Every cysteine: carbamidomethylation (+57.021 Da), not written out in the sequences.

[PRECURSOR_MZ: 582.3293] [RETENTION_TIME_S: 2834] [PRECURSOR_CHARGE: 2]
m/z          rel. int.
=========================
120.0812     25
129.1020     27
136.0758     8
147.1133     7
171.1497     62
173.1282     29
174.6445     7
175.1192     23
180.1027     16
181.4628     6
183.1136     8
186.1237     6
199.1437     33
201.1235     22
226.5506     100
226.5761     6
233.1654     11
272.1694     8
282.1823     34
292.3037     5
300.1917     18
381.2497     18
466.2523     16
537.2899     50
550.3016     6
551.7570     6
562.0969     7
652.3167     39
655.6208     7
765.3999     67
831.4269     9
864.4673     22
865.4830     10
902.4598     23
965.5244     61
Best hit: VVTVIDAPGHR
Estimated confidence: 0.99
Monoisotopic mass: 1162.6459 Da; Error: -1.6 ppm; Intensity explained: 63%; Cleavages seen: 7 of 10; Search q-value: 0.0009; Observed mass: 1162.644 Da; Residues the ladder does not order: P8-H10
Ion assignments:
175.12	y(1) +R
466.25	y(4) +PGH
537.29	y(5) +A
652.32	y(6) +D
765.40	y(7) +I
864.47	y(8) +V
965.52	y(9) +T
199.14	b(2) +VV
300.19	b(3) +T
282.18	b(3)-H2O
381.25	b(4)-H2O
171.15	a(2)
173.13	internal VT-CO
183.11	internal VT-H2O
201.12	internal VT

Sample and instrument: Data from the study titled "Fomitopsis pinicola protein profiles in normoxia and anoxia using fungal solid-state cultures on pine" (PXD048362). The sample material stems from Fomitopsis pinicola. Digestion protease: trypsin. Tandem mass spectra were obtained on Orbitrap Exploris 480.